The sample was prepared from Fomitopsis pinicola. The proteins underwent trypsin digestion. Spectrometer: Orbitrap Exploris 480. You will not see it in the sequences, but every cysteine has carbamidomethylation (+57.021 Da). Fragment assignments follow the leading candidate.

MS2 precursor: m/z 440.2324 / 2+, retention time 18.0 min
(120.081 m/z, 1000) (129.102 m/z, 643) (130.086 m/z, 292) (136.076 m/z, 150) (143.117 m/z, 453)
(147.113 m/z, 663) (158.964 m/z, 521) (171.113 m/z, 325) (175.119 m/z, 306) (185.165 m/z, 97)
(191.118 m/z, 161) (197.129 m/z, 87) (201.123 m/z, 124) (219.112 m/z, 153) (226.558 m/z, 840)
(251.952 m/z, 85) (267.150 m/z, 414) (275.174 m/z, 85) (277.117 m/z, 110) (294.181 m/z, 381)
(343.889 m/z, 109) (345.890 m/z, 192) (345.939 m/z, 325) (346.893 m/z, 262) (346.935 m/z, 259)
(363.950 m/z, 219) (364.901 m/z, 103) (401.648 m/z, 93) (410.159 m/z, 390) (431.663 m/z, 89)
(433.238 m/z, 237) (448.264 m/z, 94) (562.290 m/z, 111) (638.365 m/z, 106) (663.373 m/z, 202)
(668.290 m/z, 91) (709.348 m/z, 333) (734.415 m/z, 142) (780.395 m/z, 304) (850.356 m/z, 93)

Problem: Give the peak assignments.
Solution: y1 +K 147.113; y2 +Q 275.174; y4 +SA 433.238; y5 +E 562.290; y6 +F 709.348; y7 +A 780.395; b2 +VA 171.113; y1-H2O 129.102; y1-NH3 130.086; a2 143.117; immonium F 120.081

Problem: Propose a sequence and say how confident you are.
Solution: VAFESAQK
Probability correct: 99%

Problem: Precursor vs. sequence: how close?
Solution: Taking 440.2322 as the calculated m/z, the error equals +0.5 ppm.

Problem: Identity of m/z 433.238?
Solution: The signal at m/z 433.238 corresponds to y4, namely the last 4 residues (SAQK), charge 1+.

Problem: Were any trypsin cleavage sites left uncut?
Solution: None.